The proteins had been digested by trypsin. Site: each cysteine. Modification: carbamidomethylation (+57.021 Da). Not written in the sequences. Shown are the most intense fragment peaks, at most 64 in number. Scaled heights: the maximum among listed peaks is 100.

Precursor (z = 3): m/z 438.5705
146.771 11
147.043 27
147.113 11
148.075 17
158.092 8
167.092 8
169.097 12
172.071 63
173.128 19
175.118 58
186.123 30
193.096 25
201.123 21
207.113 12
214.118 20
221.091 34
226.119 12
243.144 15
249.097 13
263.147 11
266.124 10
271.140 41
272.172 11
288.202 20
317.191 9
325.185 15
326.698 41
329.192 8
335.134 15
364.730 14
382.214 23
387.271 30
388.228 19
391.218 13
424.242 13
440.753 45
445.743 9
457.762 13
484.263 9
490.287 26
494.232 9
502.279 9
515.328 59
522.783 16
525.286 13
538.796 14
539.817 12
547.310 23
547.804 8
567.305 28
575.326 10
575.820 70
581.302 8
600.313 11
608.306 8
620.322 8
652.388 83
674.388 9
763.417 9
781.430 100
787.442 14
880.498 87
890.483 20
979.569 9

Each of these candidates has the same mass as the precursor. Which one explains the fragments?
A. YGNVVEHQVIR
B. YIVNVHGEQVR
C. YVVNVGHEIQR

A, peptide YGNVVEHQVIR. b and y ions with a match: 16 for A, 2 for B and 3 for C.

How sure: firm
Labelled peaks:
y6	781.430
y7	880.498
y5	652.388
y10++	575.820
int GN	172.071
y4	515.328
y1	175.118
y7++	440.753
int GNV	271.140
y5++	326.698
b2	221.091
int NV-CO	186.123
y3	387.271
y10-NH3++	567.305
y8++	490.287
a2	193.096
y6-H2O++	382.214
y9++	547.310
int NV	214.118
y2	288.202
b3	335.134
y9-NH3++	538.796
y6++	391.218
int HQ	266.124
y6-H2O	763.417
y8	979.569
int VEHQ	494.232
y1-NH3	158.092